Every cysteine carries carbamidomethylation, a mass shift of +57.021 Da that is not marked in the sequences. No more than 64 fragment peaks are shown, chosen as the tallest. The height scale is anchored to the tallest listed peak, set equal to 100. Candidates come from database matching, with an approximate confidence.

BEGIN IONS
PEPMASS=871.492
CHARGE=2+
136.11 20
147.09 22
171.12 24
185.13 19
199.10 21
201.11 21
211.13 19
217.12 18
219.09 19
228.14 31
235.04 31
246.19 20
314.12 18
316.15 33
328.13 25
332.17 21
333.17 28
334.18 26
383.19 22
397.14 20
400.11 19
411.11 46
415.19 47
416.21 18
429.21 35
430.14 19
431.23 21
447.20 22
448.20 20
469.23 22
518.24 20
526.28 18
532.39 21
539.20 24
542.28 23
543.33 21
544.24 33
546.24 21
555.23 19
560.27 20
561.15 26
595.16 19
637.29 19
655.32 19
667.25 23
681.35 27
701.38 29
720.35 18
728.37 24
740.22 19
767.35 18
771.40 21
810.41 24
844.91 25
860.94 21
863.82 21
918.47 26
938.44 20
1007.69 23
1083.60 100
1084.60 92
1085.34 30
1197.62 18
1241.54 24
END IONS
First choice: VDISMLPIGDGITLAVK - confident
Molecular formula: C78H136N18O24S; Calculated monoisotopic mass: 1740.9696 Da; Explained intensity: 25%; Cleavages seen: 7 of 16; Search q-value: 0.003; Protein's organism: Trichodesmium erythraeum; Measured neutral mass: 1740.969 Da; Order not fixed by the main ion series: V1-I3, P7-D10, G11-A15
Annotation: 147.09 = y1, 228.14 = y2-H2O, 246.19 = y2, 328.13 = b3, 397.14 = b4-H2O, 415.19 = b4, 416.21 = b4 iso1, 518.24 = a5, 542.28 = y11²⁺, 546.24 = b5, 701.38 = y7, 728.37 = a7, 1083.60 = y11

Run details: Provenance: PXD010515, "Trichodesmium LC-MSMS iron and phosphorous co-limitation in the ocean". This sample is of Trichodesmium erythraeum IMS101 origin. The sample: strain: IMS101. Digestion protease: trypsin. Tandem mass spectra were obtained on Orbitrap Fusion. Fragment tolerance: 0.5 m/z.